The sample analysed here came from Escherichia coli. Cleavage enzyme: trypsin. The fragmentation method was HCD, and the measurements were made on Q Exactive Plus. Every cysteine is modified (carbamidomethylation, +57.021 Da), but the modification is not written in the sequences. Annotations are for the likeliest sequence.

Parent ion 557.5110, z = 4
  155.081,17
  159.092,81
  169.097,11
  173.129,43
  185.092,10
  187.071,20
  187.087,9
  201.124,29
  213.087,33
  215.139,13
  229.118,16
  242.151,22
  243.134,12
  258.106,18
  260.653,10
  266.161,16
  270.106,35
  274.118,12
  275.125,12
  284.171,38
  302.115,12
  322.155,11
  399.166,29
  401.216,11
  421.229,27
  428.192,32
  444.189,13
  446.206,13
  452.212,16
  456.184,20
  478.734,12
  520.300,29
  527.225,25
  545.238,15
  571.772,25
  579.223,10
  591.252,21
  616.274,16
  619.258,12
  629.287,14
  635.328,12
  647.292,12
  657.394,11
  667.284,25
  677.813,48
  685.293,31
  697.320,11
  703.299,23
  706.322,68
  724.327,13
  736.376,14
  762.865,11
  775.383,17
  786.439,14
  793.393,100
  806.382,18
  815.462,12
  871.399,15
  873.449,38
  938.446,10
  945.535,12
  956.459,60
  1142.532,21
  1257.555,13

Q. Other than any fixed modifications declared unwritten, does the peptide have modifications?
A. None.

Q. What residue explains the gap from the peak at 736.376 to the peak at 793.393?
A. Between the peaks lies a gap of 57.017, matching glycine (G), for which the residue mass is 57.021.

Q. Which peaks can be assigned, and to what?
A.
284.17	y2 +HK
421.23	y3 +H
520.30	y4 +V
260.65	y4++
635.33	y5 +D
736.38	y6 +T
793.39	y7 +G
956.46	y8 +Y
478.73	y8++
1142.53	y9 +W
571.77	y9++
1257.56	y10 +D
629.29	y10++
677.81	y11++ +P
452.21	y11+++
706.32	y12++ +G
762.87	y13++ +I
806.38	y14++ +S
258.11	b3 +AGE
444.19	b4 +W
545.24	b5 +T
616.27	b6 +A
703.30	b7 +S
266.16	y2-H2O
775.38	y7-H2O
938.45	y8-H2O
697.32	y12-H2O++
527.23	b5-H2O
685.29	b7-H2O
155.08	int GP
173.13	int SI-CO
185.09	int PD-CO
187.07	int GE
201.12	int SI
213.09	int PD
274.12	int DW-CO
275.13	int HH
302.12	int DW
399.17	int PDW
446.21	int WTAS
159.09	Imm-W

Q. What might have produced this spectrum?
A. AGEWTASIGPDWYGTDVHHK
Est. probability: 0.99